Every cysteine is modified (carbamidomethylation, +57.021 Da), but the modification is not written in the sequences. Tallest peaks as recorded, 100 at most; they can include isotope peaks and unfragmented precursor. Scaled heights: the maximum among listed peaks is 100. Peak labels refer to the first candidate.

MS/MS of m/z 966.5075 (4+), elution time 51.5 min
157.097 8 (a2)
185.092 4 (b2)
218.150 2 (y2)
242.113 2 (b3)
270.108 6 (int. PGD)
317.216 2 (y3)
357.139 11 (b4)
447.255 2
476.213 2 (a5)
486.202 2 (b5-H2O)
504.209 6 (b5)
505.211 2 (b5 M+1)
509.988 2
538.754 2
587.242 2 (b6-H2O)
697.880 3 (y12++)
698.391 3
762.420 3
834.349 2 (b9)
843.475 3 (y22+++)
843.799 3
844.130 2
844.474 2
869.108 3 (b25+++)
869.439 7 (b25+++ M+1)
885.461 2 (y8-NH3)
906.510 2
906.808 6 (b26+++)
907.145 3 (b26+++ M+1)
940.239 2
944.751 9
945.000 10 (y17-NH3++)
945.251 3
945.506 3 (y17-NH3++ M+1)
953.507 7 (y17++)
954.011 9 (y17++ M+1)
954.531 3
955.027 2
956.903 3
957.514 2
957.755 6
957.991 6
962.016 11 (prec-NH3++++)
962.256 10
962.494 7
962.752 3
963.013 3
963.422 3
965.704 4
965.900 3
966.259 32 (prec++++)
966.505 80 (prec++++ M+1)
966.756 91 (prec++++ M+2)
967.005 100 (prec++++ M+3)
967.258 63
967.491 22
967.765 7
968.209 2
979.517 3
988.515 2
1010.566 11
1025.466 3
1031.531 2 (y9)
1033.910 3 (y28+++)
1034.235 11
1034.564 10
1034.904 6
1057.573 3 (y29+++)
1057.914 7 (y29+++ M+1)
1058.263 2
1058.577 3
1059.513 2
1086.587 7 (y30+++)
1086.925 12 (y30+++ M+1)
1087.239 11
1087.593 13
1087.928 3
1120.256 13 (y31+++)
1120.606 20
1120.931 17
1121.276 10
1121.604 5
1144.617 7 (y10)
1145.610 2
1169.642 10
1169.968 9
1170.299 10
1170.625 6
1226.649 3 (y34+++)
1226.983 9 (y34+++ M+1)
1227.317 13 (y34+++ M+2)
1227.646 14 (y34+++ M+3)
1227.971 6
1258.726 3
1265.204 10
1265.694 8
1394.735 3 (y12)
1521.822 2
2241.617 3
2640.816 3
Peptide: SPGDFTSAAQLASTPFHKLPVESVHILEDKENVVAK as its M+1 isotope [90%]
Elemental formula: C173H273N45O55; From protein: Mitotic checkpoint serine/threonine-protein kinase BUB1 (BUB1, O43683); Protein's organism: Homo sapiens; Measured neutral mass: 3862.001 Da (M+1 peak); Residues whose order the peaks leave open: S1-P2, Q10-T14, P15-L19, P20-V24, E28-V33, A35-K36

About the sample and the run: Species sampled: Homo sapiens. For digestion, trypsin was used. Note that fragmentation was by HCD.